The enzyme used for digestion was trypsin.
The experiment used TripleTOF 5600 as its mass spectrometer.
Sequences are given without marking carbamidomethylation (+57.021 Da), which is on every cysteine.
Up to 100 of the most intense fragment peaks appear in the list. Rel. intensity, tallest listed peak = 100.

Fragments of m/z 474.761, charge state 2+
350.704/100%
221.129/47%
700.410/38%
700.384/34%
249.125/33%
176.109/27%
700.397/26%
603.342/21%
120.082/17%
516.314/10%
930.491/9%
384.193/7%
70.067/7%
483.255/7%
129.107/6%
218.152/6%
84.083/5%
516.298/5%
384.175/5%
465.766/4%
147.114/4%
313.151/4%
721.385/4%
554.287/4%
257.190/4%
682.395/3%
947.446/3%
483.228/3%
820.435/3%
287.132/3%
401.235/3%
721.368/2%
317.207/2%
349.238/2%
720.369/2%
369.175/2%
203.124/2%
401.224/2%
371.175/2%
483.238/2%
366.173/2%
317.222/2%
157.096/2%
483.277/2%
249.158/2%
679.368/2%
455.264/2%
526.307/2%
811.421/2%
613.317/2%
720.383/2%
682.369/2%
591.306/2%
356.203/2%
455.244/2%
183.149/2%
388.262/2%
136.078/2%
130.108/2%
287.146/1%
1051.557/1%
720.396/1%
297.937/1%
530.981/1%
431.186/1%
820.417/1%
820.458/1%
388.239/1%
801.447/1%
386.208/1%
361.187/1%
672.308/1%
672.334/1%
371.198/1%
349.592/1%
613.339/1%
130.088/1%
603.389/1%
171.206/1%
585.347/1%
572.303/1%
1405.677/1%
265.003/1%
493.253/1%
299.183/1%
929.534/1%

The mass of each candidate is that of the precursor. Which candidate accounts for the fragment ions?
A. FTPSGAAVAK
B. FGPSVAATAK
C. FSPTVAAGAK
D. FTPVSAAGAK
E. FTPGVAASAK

Choice A, FTPSGAAVAK. Series b and y, matched ions: 11 for A, 4 for B, 5 for C, 8 for D and 8 for E.

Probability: 99%
Identified fragments: {"147.114": "y1", "218.152": "y2", "317.222": "y3", "388.262": "y4", "516.314": "y6", "603.342": "y7", "700.397": "y8", "350.704": "y8++", "801.447": "y9", "401.224": "y9++", "249.125": "b2", "130.088": "y1-NH3", "585.347": "y7-H2O", "682.395": "y8-H2O", "221.129": "a2", "313.151": "PSGA internal", "483.255": "PSGAAV internal", "70.067": "immonium P", "120.082": "immonium F"}